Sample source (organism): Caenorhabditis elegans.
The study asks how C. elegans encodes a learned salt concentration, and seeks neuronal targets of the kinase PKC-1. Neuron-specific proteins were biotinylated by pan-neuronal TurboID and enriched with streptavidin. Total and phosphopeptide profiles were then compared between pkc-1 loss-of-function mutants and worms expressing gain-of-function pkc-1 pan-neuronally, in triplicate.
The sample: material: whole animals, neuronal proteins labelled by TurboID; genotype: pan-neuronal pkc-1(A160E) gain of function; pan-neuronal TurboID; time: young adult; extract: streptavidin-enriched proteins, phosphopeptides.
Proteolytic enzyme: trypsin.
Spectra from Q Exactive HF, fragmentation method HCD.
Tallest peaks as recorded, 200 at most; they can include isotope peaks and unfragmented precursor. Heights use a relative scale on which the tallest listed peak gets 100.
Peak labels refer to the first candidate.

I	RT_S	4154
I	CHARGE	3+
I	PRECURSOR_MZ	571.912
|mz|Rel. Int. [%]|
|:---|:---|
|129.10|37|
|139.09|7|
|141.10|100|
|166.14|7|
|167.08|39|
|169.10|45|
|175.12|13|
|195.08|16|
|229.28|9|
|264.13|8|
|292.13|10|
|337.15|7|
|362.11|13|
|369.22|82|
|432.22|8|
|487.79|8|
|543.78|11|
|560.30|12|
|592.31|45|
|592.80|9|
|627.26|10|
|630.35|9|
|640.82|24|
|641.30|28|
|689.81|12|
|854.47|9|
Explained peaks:
- 175.12: y1
- 369.22: y3
- 337.15: y5²⁺
- 641.30: y11²⁺
- 169.10: b2
- 627.26: b6
- 543.78: y10-H3PO4²⁺
- 592.31: y11-H3PO4²⁺
- 432.22: b5-H3PO4
- 141.10: a2
- 362.11: internal-PPS[Phospho]
- 592.80: y11-H3PO4²⁺ 13C
Putative peptide: APPS[Phospho]PPAPVM[Oxidation]HS[Phospho]PPR
Confidence: 0.99
Lower-ranked matches: nothing close
Molecular formula: C69H110N20O25P2S; Theoretical neutral mass: 1712.7147 Da; Share of listed intensity explained: 64%; Backbone bonds with an ion: 6 of 14; From protein: Uncharacterized protein T27F2.1 (T27F2.1, Q22836); Location: 224-238; Observed mass: 1712.714 Da